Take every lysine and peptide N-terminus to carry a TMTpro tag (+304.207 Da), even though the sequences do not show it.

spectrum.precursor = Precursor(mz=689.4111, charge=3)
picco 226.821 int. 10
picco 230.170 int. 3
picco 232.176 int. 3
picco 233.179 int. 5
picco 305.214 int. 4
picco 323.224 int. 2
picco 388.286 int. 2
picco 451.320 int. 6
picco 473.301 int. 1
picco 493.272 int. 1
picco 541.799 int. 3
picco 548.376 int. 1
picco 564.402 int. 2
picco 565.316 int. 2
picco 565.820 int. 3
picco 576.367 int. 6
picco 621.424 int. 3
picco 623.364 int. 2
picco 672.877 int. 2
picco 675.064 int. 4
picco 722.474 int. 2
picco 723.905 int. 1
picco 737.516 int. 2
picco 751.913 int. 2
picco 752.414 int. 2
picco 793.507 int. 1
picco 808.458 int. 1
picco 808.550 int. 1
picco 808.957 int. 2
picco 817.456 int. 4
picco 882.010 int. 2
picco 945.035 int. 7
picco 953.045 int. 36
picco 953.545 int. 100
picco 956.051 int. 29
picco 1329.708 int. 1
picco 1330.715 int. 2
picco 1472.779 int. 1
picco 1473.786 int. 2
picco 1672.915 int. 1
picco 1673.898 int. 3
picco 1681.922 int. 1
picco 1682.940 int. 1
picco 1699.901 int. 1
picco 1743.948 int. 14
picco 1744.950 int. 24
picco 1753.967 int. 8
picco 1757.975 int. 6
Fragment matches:
451.320,y1 +K
564.402,y2 +L
621.424,y3 +G
722.474,y4 +T
793.507,y5 +A
1329.708,y9
737.516,b1 +K
808.550,b2 +A
672.877,b6 2+
751.913,b8 2+ +TG
808.458,b9 2+ +L
305.214,intact tag
752.414,b8 2+ 13C
808.957,b9 2+ 13C
1330.715,y9 13C
Possible sequences:
1) KAEQWATGLK, carrying a sodium ion in place of a proton (+21.982 Da) at an undetermined site | possible, 40%
Measured neutral mass: 2065.211 Da

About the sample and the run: Peptides were generated by digestion with trypsin. Tandem mass spectra were obtained on Orbitrap Fusion Lumos.